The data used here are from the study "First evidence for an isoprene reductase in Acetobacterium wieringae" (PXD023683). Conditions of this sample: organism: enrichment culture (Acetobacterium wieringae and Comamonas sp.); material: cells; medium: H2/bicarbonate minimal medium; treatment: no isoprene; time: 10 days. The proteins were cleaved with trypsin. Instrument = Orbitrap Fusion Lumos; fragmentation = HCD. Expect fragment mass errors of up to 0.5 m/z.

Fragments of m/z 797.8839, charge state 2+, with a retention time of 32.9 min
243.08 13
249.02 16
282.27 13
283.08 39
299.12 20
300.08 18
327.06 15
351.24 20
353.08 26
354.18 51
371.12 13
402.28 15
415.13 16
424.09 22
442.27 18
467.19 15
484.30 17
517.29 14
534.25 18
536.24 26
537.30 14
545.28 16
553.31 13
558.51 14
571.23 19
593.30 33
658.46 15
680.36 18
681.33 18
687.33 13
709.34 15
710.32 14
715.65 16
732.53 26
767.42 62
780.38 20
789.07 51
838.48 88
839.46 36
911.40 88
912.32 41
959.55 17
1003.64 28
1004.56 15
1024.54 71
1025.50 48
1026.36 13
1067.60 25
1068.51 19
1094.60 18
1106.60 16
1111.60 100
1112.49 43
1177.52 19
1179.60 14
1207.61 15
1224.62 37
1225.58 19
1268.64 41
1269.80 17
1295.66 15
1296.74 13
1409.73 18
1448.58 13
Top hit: QGNALSWASSGGQGFK
Probability correct: 99%
PTMs: none | Formula: C69H103N21O23 | Monoisotopic mass: 1593.7536 Da | Matched intensity: 54% | Bonds covered: 12 of 15 | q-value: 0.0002 | Measured neutral mass: 1593.753 Da | Order taken from the database: Q1-G2, G12-Q13, G14-F15
Peak identities: b3-NH3 at 283.08, y3 at 351.24, b4-NH3 at 354.18, b4 at 371.12, b5-NH3 at 467.19, b5 at 484.30, y5 at 536.24, b6-H2O at 553.31, b6 at 571.23, y6 at 593.30, y7 at 680.36, y8 at 767.42, prec-H2O++ at 789.07, y9 at 838.48, y9 M+1 at 839.46, y10 at 1024.54, y10 M+1 at 1025.50, y11 at 1111.60, y11 M+1 at 1112.49, y12-NH3 at 1207.61, y12 at 1224.62, y12 M+1 at 1225.58, y13 at 1295.66, y13 M+1 at 1296.74, y14 at 1409.73, b15 at 1448.58